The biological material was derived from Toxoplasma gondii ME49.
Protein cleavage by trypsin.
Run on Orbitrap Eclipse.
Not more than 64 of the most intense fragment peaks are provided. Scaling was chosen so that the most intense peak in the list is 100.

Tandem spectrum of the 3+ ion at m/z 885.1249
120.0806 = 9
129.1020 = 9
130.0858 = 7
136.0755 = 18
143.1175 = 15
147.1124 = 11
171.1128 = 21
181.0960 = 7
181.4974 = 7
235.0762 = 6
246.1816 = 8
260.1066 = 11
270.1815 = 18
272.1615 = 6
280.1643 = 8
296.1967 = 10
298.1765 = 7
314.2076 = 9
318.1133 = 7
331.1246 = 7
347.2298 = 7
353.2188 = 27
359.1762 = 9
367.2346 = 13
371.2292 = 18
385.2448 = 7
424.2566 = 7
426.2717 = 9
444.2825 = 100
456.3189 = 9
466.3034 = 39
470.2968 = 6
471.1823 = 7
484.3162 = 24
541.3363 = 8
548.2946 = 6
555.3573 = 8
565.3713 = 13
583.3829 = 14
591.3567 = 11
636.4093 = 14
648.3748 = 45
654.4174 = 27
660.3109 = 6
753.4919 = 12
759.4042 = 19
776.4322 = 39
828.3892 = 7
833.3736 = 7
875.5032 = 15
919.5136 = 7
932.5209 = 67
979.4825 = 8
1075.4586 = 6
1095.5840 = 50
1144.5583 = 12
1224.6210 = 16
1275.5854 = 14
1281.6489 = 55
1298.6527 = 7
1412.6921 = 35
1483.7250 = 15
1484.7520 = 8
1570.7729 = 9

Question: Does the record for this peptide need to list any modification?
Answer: No reportable modification.

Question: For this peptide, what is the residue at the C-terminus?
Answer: It is lysine (K).

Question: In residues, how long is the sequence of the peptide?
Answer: Peptide length = 26 residues.

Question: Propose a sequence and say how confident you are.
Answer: GIVTLVAVSDQSAMGEYGVQGFPTVK (confident)

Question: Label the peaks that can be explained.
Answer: 120.0806: imm. F, 129.1020: y(1)-18, 130.0858: y(1)-17, 136.0755: imm. Y, 143.1175: a(2), 147.1124: y(1), 171.1128: b(2), 246.1816: y(2), 260.1066: internal AMG, 270.1815: b(3), 280.1643: internal PTV-18, 296.1967: internal IVT-18, 298.1765: internal PTV, 314.2076: internal IVT, 318.1133: internal MGE, 331.1246: internal SDQ, 347.2298: y(3), 353.2188: b(4)-18, 371.2292: b(4), 385.2448: internal TLVA, 426.2717: y(4)-18, 444.2825: y(4), 456.3189: a(5), 466.3034: b(5)-18, 484.3162: b(5), 548.2946: y(10)^2, 565.3713: b(6)-18, 583.3829: b(6), 591.3567: y(5), 636.4093: b(7)-18, 648.3748: y(6), 654.4174: b(7), 753.4919: b(8), 759.4042: y(7)-17, 776.4322: y(7), 875.5032: y(8), 932.5209: y(9), 1095.5840: y(10), 1224.6210: y(11), 1281.6489: y(12), 1412.6921: y(13), 1483.7250: y(14), 1570.7729: y(15)